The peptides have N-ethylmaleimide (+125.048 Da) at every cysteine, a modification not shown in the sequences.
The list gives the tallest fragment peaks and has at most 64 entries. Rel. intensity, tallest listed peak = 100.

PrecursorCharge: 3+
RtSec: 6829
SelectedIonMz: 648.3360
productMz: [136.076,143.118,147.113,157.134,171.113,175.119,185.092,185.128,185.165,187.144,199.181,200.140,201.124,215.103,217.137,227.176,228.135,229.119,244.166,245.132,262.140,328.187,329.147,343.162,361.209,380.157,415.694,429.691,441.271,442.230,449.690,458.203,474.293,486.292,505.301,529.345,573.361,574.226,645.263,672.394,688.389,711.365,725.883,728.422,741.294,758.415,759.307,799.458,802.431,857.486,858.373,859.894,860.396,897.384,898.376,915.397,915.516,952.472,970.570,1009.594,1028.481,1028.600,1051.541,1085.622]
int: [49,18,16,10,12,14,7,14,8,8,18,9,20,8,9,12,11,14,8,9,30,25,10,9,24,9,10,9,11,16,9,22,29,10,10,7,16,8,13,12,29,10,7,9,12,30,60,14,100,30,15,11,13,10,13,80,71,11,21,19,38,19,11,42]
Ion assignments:
ion	m/z
y1 +K	147.113
y2 +D	262.140
y3 +V	361.209
y4 +L	474.293
y5 +V	573.361
y6 +D	688.389
y7 +N	802.431
y8 +L	915.516
y9 +L	1028.600
y10 +G	1085.622
b5	574.226
b6 +A	645.263
b7 +N	759.307
b7(2+)	380.157
b8 +V	858.373
b8(2+)	429.691
b9 +G	915.397
b9(2+)	458.203
b10 +L	1028.481
b7-H2O	741.294
b9-H2O	897.384
b9-NH3	898.376
b9-NH3(2+)	449.690
GL-CO internal	143.118
GL internal	171.113
LL-CO internal	199.181
LN-CO internal	200.140
DV internal	215.103
LL internal	227.176
LN internal	228.135
DVL internal	328.187
NDV internal	329.147
LND internal	343.162
LNDV internal	442.230
Y immonium	136.076
Matches:
1) EGHSYANVGLLNDVLVDK (99%)
Formula: C85H135N23O29; Monoisotopic mass: 1941.9796 Da; Mass error: +3.4 ppm; Intensity explained: 70%; Cleavages seen: 13 of 17; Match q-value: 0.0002; Observed mass: 1941.986 Da; Order not shown by the fragments: E1-Y5

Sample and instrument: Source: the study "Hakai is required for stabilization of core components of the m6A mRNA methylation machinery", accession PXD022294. Species sampled: Drosophila melanogaster. Sample conditions: strain: S2R+; material: cells; silac mix: Hakai knockdown (heavy) vs lacZ control knockdown (light), forward. The protease here was trypsin. The instrument in this experiment was Q Exactive Plus; ions were fragmented by HCD.